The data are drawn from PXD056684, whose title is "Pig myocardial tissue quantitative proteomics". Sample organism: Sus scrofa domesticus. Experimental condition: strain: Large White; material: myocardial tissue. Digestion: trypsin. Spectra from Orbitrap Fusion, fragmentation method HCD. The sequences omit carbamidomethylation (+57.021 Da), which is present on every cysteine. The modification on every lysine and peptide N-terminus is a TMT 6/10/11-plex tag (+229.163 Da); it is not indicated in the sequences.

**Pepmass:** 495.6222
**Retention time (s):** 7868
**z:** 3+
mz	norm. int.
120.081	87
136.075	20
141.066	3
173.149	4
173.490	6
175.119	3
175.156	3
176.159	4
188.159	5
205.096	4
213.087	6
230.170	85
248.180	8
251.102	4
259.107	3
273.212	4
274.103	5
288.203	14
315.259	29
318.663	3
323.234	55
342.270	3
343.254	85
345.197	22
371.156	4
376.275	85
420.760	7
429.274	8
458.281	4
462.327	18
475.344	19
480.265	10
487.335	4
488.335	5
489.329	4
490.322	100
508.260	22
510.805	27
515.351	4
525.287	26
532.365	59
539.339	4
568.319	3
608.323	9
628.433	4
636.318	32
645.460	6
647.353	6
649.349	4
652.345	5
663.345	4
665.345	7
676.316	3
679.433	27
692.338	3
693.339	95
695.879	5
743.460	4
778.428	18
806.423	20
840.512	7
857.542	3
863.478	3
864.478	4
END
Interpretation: DYQGLFGVK
ID confidence: 99%
Molecular formula: C64[13C]8H111N13[15N]2O18
Precursor mass error: +0.5 ppm
Intensity explained: 54%
Neutral mass: 1483.845 Da
Residues whose order the peaks leave open: none
Marked peaks:
m/z 376.275: y1
m/z 475.344: y2
m/z 532.365: y3
m/z 679.433: y4
m/z 345.197: b1
m/z 508.260: b2
m/z 636.318: b3
m/z 693.339: b4
m/z 806.423: b5
m/z 676.316: b4-NH3
m/z 480.265: a2
m/z 608.323: a3
m/z 665.345: a4
m/z 778.428: a5
m/z 205.096: internal FG
m/z 120.081: imm F
m/z 136.075: imm Y
m/z 230.170: tag ion